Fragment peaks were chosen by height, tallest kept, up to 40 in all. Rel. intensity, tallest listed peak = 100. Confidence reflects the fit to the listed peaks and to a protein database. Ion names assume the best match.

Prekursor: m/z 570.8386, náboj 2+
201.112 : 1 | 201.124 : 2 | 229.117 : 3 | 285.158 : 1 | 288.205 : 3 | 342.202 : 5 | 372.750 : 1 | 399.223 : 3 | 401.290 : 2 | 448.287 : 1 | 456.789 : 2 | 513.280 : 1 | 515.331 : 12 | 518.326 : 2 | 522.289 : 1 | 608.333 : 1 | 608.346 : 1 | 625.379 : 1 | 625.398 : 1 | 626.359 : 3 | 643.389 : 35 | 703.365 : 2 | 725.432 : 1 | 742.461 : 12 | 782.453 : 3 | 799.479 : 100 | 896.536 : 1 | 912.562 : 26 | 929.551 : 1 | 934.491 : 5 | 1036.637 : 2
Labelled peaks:
m/z 288.205: y2 +LR
m/z 401.290: y3 +L
m/z 515.331: y4 +N
m/z 643.389: y5 +Q
m/z 742.461: y6 +V
m/z 799.479: y7 +G
m/z 912.562: y8 +I
m/z 456.789: y8 2+
m/z 229.117: b2 +DL
m/z 342.202: b3 +I
m/z 399.223: b4 +G
m/z 626.359: b6 +VQ
m/z 725.432: y6-NH3
m/z 782.453: y7-NH3
m/z 608.346: b6-H2O
m/z 201.124: a2
m/z 285.158: internal-GVQ
Top candidate: DLIGVQNLLR
Match confidence: 99%
PTMs: none; Chemical formula: C50H89N15O15; Intensity explained: 91%; Cleavages seen: 7 of 9; Neutral mass: 1139.663 Da

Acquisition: The biological material was derived from Adineta vaga. Conditions of this sample: material: whole animal soluble protein extract. Digestion of the proteins employed trypsin. Spectra were acquired on timsTOF Pro.